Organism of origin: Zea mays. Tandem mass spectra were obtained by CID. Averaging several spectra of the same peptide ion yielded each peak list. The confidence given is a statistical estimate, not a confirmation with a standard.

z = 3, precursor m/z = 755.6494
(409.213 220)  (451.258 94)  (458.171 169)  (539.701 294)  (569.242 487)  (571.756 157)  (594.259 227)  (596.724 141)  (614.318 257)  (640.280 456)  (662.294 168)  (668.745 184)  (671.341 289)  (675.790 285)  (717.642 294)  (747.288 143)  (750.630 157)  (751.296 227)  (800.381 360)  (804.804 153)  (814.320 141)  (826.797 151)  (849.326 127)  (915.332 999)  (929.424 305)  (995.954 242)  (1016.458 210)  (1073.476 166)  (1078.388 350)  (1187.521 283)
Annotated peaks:
ion	m/z
y3 +FSR	409.213
y4 +C(cam)	569.242
y5 +A	640.280
y7 +C(cam)D	915.332
y7 2+	458.171
y8 +Y	1078.388
y8 2+	539.701
y9 2+ +N	596.724
y11 2+ +SG	668.745
b4	451.258
b5 +Y	614.318
b6 +G	671.341
b7 +E	800.381
b8 +E	929.424
b9 +S	1016.458
b10 +G	1073.476
b11 +N	1187.521
b11 2+	594.259
b12 2+ +Y	675.790
b13-NH3 2+	747.288
b14-NH3 2+	804.804
Best candidate: LHSIYGEESGNYC(cam)DAC(cam)FSR - very strong
Modified residues: carbamidomethylation on C13 and carbamidomethylation on C16
Elemental formula: C95H137N27O34S2
Monoisotopic mass: 2263.9263 Da
Order taken from the database: L1-I4, C13-D14, F17-R19